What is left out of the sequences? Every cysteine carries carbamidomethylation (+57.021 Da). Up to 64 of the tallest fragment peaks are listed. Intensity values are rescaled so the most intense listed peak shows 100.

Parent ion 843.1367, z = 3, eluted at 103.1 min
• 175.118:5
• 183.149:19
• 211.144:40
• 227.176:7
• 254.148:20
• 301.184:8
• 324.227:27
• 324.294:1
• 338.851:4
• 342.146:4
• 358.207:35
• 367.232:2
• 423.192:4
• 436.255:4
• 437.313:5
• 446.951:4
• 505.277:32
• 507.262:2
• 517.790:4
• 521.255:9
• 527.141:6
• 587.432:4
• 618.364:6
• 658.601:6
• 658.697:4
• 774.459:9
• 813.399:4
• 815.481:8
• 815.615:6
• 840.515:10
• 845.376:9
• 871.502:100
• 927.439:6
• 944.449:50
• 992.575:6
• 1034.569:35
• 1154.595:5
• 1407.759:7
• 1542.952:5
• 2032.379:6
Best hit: MALNAASEGVPIILLYPGVIFGPGK (0.90)
Formula: C119H191N27O31S | Matched intensity: 80% | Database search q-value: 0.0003 | Measured neutral mass: 2526.388 Da
Interpreted peaks:
y3: 301.184
y4: 358.207
y5: 505.277
y6: 618.364
y8: 774.459
y9: 871.502
y9++: 436.255
y10: 1034.569
y10++: 517.790
b9: 845.376
b10: 944.449
b12: 1154.595
b10-NH3: 927.439
internal PI-CO: 183.149
internal PI: 211.144
internal II: 227.176
internal GVP: 254.148
internal PII: 324.227
internal GVPI: 367.232
internal PIIL: 437.313

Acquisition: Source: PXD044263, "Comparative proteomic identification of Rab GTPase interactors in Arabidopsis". The sample was sourced from Arabidopsis thaliana. Enzymatic digestion was performed using trypsin. Spectra from Q Exactive.